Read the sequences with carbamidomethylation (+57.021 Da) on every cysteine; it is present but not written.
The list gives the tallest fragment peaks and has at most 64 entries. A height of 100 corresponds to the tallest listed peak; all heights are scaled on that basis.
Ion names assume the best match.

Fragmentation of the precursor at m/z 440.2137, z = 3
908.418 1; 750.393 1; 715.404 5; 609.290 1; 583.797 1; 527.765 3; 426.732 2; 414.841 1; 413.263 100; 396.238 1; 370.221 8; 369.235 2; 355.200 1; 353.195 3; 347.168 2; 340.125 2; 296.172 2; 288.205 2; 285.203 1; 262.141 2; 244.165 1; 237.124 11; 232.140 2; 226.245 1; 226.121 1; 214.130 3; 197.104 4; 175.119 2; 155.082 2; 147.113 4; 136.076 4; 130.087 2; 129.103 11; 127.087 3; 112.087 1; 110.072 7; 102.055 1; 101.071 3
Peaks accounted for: {"y1 +K": 147.113, "y2 +D": 262.141, "y6": 715.404, "y7(2+) +H": 426.732, "y9(2+) +SD": 527.765, "y10(2+) +Y": 609.290, "y1-18": 129.103, "y1-17": 130.087, "a2": 237.124, "internal-SDH": 340.125, "internal-PEK": 355.200, "imm E": 102.055, "imm H": 110.072, "imm Y": 136.076}
Leading candidate: TYSDHPEKVDK
Reliability: 0.99
Next best: none
Modified residues: none
Formula: C57H87N15O21
Monoisotopic mass: 1317.6201 Da
Precursor mass error: -0.6 ppm
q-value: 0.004
Order not fixed by the main ion series: S3-D4, P6-V9

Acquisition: Peptides were generated by digestion with trypsin. Measurements were performed with Orbitrap Exploris 480 as the instrument.